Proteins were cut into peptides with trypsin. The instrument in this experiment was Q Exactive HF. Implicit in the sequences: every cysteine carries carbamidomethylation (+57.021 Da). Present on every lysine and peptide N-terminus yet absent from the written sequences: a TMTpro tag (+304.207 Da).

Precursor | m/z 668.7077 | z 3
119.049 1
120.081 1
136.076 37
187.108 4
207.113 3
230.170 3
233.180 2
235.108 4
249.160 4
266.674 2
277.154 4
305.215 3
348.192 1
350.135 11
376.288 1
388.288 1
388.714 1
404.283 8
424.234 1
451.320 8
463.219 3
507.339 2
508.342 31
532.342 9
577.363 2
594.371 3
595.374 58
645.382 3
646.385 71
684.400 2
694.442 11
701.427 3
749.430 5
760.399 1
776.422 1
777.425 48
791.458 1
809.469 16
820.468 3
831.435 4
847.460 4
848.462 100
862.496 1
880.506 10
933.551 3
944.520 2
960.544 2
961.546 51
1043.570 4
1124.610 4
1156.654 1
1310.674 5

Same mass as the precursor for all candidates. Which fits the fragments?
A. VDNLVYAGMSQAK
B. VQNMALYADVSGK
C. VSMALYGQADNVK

B. Matched fragment ions of the b and y series: 2 for A, 16 for B and 2 for C.

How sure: 0.99
Annotation:
  136.076 immonium Y
  187.108 internal VS
  207.113 internal YA-28
  235.108 internal YA
  249.160 internal LY-28
  277.154 internal LY
  305.215 whole tag
  348.192 internal ALY
  350.135 internal YAD
  376.288 a_1
  404.283 b_1
  451.320 y_1
  463.219 internal LYAD
  508.342 y_2
  532.342 b_2
  577.363 y_3-18
  595.374 y_3
  646.385 b_3
  694.442 y_4
  749.430 a_4
  760.399 b_4-17
  777.425 b_4
  791.458 y_5-18
  809.469 y_5
  820.468 a_5
  831.435 b_5-17
  848.462 b_5
  862.496 y_6-18
  880.506 y_6
  933.551 a_6
  944.520 b_6-17
  961.546 b_6
  1043.570 y_7
  1124.610 b_7
  1156.654 y_8
  1310.674 b_9